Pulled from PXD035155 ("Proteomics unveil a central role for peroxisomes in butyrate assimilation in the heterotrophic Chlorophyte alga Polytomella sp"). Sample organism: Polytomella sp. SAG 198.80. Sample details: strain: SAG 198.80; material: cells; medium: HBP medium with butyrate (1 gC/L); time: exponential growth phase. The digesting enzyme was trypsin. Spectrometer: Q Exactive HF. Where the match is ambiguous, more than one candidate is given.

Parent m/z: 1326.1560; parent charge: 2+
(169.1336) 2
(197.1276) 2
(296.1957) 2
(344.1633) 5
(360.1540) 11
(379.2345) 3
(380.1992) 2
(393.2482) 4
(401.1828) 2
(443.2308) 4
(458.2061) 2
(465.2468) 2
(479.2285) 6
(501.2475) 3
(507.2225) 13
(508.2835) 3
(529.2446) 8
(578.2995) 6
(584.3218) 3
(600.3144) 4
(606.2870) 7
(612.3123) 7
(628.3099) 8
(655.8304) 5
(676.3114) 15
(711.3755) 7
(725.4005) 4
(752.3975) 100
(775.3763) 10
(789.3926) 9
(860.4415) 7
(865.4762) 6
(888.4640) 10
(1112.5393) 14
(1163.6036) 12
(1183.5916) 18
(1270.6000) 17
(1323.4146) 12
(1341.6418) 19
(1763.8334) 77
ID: VPVM[+15.9949]GGAFIAGFFASAC[+57.0215]SLPFDFVK
Reliability: confident, 99%
Mods: oxidation on M4 and carbamidomethylation on C17
Monoisotopic mass: 2650.2964 Da
Precursor mass error: +0.4 ppm
Share of listed intensity explained: 82%
Bonds covered: 15 of 24
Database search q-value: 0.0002
Source protein: Uncharacterized protein (PPAR00522_LOCUS8147, A0A6U0UXS4)
Location: 206-230
Neutral mass: 2650.297 Da
Residues the ladder does not order: V1-P2, G5-A7, A10-F12, C17-S18, P20-F21, F23-K25
Explained peaks: {"752.3975": "y6+", "1763.8334": "y16+", "1341.6418": "y12+", "1183.5916": "y10+", "1270.6000": "y11+", "1112.5393": "y9+", "507.2225": "internal PFDF", "1163.6036": "b12+", "360.1540": "internal PFD", "775.3763": "b8+", "888.4640": "b9+", "628.3099": "b7+", "529.2446": "internal PVM[+15.9949]GGA", "711.3755": "b8-CH4SO+", "606.2870": "internal PFDFV", "865.4762": "y7+", "344.1633": "internal PVM[+15.9949]", "600.3144": "a7+", "393.2482": "y3+", "443.2308": "b4+", "379.2345": "b4-CH4SO+", "508.2835": "y4+", "296.1957": "b3+", "458.2061": "internal C[+57.0215]SLP", "197.1276": "b2+", "401.1828": "internal PVM[+15.9949]G", "169.1336": "a2+"}